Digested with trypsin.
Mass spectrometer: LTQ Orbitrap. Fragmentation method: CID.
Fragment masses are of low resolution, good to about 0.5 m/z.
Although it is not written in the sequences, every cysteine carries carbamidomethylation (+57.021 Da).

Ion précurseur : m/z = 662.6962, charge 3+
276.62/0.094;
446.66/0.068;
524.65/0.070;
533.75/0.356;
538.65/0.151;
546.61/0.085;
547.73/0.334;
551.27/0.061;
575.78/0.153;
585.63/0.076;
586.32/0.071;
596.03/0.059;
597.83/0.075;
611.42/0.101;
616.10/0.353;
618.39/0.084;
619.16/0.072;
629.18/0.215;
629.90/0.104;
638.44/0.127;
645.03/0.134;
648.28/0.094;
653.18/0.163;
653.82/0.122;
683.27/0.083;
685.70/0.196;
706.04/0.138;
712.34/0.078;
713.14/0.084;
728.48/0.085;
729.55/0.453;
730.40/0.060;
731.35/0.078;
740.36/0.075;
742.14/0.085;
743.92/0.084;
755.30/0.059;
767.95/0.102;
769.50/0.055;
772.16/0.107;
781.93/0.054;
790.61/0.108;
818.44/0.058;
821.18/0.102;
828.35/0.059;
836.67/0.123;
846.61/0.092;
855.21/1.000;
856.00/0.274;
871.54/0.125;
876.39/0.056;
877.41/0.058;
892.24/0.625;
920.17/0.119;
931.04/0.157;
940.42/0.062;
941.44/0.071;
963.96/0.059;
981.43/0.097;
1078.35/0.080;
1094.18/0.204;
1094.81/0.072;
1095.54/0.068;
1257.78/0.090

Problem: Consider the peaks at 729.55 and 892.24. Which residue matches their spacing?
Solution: Spacing 162.69 -> tyrosine (Y), residue mass 163.06.

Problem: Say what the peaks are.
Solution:
m/z 616.10: y5
m/z 729.55: y6 +I
m/z 892.24: y7 +Y
m/z 446.66: y7++
m/z 731.35: y12++
m/z 781.93: y13++ +T
m/z 855.21: y14++ +F
m/z 981.43: b8
m/z 1094.18: b9 +I
m/z 547.73: b9++
m/z 629.18: b10++ +Y
m/z 685.70: b11++ +I
m/z 742.14: b12++ +I
m/z 920.17: b15++ +DLQ
m/z 538.65: b9-H2O++
m/z 730.40: y6 13C

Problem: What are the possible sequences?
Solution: YIFTERNGIYIIDLQK
Posterior probability: 99%

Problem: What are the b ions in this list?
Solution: b8, b9, b10, b11, b12 and b15.

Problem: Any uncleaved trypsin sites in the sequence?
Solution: 1 (after R6).

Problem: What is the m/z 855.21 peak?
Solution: Ion: y14++. m/z: 855.21. Corresponds to the last 14 residues (FTERNGIYIIDLQK), charge 2+.

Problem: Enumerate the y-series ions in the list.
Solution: y5, y6, y7, y12, y13 and y14.